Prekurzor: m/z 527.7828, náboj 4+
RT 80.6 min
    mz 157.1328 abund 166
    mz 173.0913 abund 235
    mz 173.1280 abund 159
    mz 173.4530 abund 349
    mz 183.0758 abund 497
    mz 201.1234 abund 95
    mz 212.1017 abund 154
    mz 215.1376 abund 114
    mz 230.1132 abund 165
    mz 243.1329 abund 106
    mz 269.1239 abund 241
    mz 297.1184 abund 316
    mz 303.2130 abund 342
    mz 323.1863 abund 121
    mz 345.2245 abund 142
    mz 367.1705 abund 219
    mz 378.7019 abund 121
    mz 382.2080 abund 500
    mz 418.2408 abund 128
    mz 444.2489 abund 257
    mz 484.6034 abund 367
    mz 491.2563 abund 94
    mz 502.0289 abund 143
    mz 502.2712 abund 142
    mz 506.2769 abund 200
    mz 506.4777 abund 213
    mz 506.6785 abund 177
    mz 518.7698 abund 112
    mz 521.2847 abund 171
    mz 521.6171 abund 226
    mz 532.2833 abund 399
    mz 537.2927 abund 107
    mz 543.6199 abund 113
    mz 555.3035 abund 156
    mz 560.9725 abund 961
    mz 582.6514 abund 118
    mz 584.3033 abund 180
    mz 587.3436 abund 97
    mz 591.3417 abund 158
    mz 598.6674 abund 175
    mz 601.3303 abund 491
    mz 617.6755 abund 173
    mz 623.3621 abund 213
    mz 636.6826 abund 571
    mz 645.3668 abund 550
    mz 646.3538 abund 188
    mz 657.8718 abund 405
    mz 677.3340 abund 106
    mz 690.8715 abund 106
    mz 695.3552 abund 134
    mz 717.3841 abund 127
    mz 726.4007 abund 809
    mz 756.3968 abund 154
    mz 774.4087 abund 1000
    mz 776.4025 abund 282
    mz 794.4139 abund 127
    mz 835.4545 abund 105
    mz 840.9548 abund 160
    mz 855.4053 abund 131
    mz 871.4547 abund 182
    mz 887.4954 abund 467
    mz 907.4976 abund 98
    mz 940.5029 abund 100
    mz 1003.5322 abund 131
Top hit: EAGGITQHIGASVIEINDRK [99%]
Chemical formula: C89H150N28O31
Calculated monoisotopic mass: 2107.1022 Da
Precursor error: -0.0 ppm
Share of listed intensity explained: 60%
Bonds covered: 13 of 19
Neutral mass: 2107.102 Da
Peak annotations: {"173.0913": "a2", "183.0758": "b2-H2O", "215.1376": "internal-IT", "230.1132": "a3", "243.1329": "internal-IE", "297.1184": "b4-H2O", "303.2130": "y2", "323.1863": "y5(2+)", "367.1705": "internal-TQH", "378.7019": "y6-H2O(2+)", "418.2408": "y3", "444.2489": "y7(2+)", "484.6034": "y13(3+)", "532.2833": "y4", "560.9725": "y15(3+)", "598.6674": "y16(3+)", "601.3303": "y11(2+)", "617.6755": "y17(3+)", "636.6826": "y18(3+)", "645.3668": "y5", "657.8718": "y12(2+)", "726.4007": "y13(2+)", "756.3968": "y6-H2O", "774.4087": "y6", "840.9548": "y15(2+)", "887.4954": "y7"}

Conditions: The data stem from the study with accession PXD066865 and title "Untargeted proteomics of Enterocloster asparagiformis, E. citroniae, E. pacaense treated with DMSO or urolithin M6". Sample details: material: cell lysate; treatment: vehicle (DMSO); time: 4 h. Proteins were cut into peptides with trypsin. The instrument in this experiment was Orbitrap Fusion.